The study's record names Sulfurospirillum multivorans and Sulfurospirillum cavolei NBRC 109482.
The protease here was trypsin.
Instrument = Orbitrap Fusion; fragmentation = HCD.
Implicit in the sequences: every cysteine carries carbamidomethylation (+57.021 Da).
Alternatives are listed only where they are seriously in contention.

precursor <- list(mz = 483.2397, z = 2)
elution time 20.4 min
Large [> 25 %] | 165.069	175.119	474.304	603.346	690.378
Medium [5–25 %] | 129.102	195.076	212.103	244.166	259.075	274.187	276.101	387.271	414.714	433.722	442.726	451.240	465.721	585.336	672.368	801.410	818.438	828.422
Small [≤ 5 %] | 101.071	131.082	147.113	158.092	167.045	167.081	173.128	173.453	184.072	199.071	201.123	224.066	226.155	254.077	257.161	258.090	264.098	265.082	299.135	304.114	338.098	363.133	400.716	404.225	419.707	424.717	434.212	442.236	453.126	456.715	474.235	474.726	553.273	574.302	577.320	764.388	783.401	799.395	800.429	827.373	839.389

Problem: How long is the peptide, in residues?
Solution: 8 residues in total.

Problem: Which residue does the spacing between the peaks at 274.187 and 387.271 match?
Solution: The residue mass of leucine or isoleucine (L/I) is 113.084, which matches the gap of 113.084.

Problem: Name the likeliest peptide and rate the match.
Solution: M[+15.9949]QSESLVR
Assignment confidence: 99%

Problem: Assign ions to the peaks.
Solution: 690.378 = y6 | 474.304 = y4 | 603.346 = y5 | 175.119 = y1 | 801.410 = y7-NH3 | 274.187 = y2 | 451.240 = precursor-CH4SO++ | 818.438 = y7 | 276.101 = b2 | 387.271 = y3 | 259.075 = b2-NH3 | 212.103 = b2-CH4SO | 672.368 = y6-H2O | 585.336 = y5-H2O | 474.726 = precursor-NH3++ | 257.161 = y2-NH3 | 363.133 = b3 | 101.071 = imm(Q) | 299.135 = b3-CH4SO | 201.123 = SL internal | 800.429 = y7-H2O | 474.235 = precursor-H2O++ | 400.716 = y7-H2O++ | 258.090 = b2-H2O | 158.092 = y1-NH3 | 304.114 = SES internal | 173.128 = SL-CO internal

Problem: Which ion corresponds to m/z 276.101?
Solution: m/z 276.101 is assigned as b2, that is, the first 2 residues (MQ), charge 1+.

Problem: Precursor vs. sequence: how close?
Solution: The mass error is +0.1 ppm, as the calculated m/z is 483.2397.

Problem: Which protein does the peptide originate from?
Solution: 3,4-dihydroxy-2-butanone 4-phosphate synthase (ribB, A0A2D3WIJ9, Sulfurospirillum cavolei), residues 199 to 206; it is shared, with other genes numbering 1.

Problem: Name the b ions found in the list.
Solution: b2 and b3.